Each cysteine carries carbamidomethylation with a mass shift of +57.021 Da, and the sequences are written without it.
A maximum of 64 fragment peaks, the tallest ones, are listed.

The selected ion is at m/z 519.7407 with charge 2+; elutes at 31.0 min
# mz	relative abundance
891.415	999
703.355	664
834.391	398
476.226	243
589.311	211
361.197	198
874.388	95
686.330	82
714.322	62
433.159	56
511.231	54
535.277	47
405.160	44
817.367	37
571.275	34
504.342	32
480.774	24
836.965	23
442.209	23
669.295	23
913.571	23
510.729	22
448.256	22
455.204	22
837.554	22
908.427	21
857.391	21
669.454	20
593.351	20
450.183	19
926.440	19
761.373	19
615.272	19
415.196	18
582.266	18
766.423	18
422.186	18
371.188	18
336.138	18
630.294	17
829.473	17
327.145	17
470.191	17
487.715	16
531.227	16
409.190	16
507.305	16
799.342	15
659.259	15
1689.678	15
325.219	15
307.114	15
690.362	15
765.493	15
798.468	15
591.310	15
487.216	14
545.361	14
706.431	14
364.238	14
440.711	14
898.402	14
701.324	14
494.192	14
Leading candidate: FGMNIDWR - firm, 99%
PTMs: none; Chemical formula: C47H67N13O12S; Calculated mass: 1037.4753 Da; Intensity explained: 76%; Backbone bonds with an ion: 6 of 7; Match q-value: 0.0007; Observed mass: 1037.467 Da
Labelled peaks:
336.138,b(3)
361.197,y(2)
409.190,y(6)-NH3 2+
415.196,int(IDW)
422.186,a(4)
433.159,b(4)-NH3
450.183,b(4)
476.226,y(3)
511.231,parent-NH3 2+
589.311,y(4)
686.330,y(5)-NH3
703.355,y(5)
817.367,y(6)-NH3
834.391,y(6)
874.388,y(7)-NH3
891.415,y(7)

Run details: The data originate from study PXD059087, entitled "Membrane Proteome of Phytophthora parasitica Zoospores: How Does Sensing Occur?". Source organism: Phytophthora nicotianae. Experimental condition: material: zoospore cell body membrane fraction; time: zoospore stage; medium: V8 liquid medium, then 2% water agar for 7 days, zoospores released in water; extract: membrane-enriched (Mem-PER), SDS-PAGE gel band in-gel tryptic digest. Proteolysis: trypsin. Source instrument: timsTOF Pro.